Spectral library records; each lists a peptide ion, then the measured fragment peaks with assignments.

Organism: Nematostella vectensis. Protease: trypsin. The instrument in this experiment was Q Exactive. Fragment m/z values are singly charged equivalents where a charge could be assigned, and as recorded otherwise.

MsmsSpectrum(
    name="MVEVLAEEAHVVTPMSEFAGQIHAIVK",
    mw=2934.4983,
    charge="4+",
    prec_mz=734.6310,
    m_z=[203.1212,865.5246,936.5629,1527.7972,1083.6316,360.1584,231.1161,1299.7054,459.2219,2705.3853,567.3611,2477.2976,1422.7183,229.1180,1160.5872,1178.6061,1077.5533,978.4880,1628.8438,2364.1973,680.4453,950.4907,246.1819,430.3028,718.3400,1403.6478,826.4310,717.3567,849.4516,2577.3469,441.2129,620.3475,2476.2871,895.4158,358.1714,298.1217,808.5084,1212.6750,1776.0312,427.1620,458.2351,719.4204,359.2645,316.1317,837.3981,2119.0481,1965.0402,982.5192,1385.6320,607.2720,445.1741,938.5529,700.3269,507.2659,932.4774,277.1542,1972.1606,442.1985,331.1249,322.1862,750.3735,342.2015,691.3807,879.4204],
    intensity=[999,693,535,414,369,364,359,259,202,193,184,147,145,137,131,129,121,120,118,115,106,104,101,95,90,90,88,86,86,82,79,78,78,76,75,74,74,73,69,67,65,62,62,59,58,57,56,54,54,51,50,48,48,47,47,47,47,47,45,44,43,43,42,42],
    ann=["a2","y8","y9","y14","y10","b3","b2","y12","b4","y25","y5","y23","","internal-VE","","","","","y15","y22","y6","","y2","y4","","","y23(3+)","","","","b4-H2O","","","","","internal-PMS-H2O","y7","y11","","","","","y3","internal-PMS","","","","y18(2+)","","","internal-PMSE","","","","","","","","","internal-IHA","","internal-EVL","",""]
)
Confidence: 99%

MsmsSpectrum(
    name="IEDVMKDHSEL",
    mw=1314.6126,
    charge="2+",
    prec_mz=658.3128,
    m_z=[1316.6372,1273.6483,243.1337,215.1389,1073.4883,129.1023,1298.6129,1202.5272,358.1608,1184.5251,859.3970,1071.5757,1089.6165,217.0818,1055.4701,1166.5016,942.3798,728.3642,175.1189,236.0410,104.0531,338.1806,1055.4806,958.4585,110.0717,527.7782,976.5316,1037.4637,429.2342,485.2312,244.1640,457.2266,187.1067,102.0548,1156.5154,120.0806,600.2594,968.4422,147.1118,170.0921,471.6992,813.3546,640.2924,335.1474,101.0709,582.2480,726.3198,197.1270,1188.6863,218.0965,513.2305,536.2277,183.1486,924.3829,212.0394,861.3699,960.4682,245.0743,1071.4155,527.2209,641.2764,510.3102,841.3754,1184.5140],
    intensity=[999,287,282,278,276,265,252,193,170,154,150,124,95,79,77,67,66,66,63,63,62,58,55,47,45,42,38,38,38,37,37,35,35,34,33,32,31,31,30,29,27,26,25,25,24,23,23,22,18,18,16,15,14,13,13,13,13,13,13,13,13,12,11,11],
    ann=["","","b2","a2","y9","","","y10","b3","b10","y7","","","","","b10-H2O","","y6","","","imm M","","b9","y8","imm H","","","b9-H2O","a4","y4","","b4","","imm E","","","y5","b8","","","","","","","","y5-H2O","","","","","","","","","","","","","","","","","y7-H2O",""]
)
Confidence: 99%

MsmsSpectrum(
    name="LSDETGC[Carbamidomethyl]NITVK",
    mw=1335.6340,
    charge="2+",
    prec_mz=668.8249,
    m_z=[791.4073,892.4531,209.1031,1335.6943,301.1294,1035.5707,274.1871,1136.5287,173.1287,1129.6237,201.1234,147.1128,1319.7104,347.2292,110.0716,245.0768,888.5013,686.3826,1021.5001,316.1494,129.1025,298.1399,1172.6310,130.0864,1223.5638,166.0615,448.1980,192.0763,1028.5812,766.3934,332.1081,310.1508,900.5137,284.1039,1224.5482,647.2895,203.0667,246.1814,181.1086,734.3864,217.0813,651.8345,417.1964,799.4653,175.1191,273.1344,574.3549,1111.6025,634.3317,445.1894,433.1541,155.1176,292.1401,346.1238,120.0810,405.1588,817.4654,933.4431,136.0754,633.8401,140.0470,659.8291,457.2867,624.8382],
    intensity=[999,927,883,760,704,636,627,624,571,540,497,429,425,421,354,323,296,276,268,267,262,261,243,239,235,207,203,197,197,190,188,178,165,164,154,149,148,143,141,140,135,121,121,118,116,115,112,109,108,106,101,99,95,94,91,88,88,86,85,85,84,83,81,80],
    ann=["y7","y8","","","","","","y10","a2","","b2","y1","","y3","","","","","y9","b3","y1-H2O","b3-H2O","","y1-NH3","y11","","","","","","internal-SDE","","","","","","","y2","","y6","","","a4","","","","y5","","","b4","internal-SDET","","","internal-DET","","","","","","","","","",""]
)
Confidence: 99%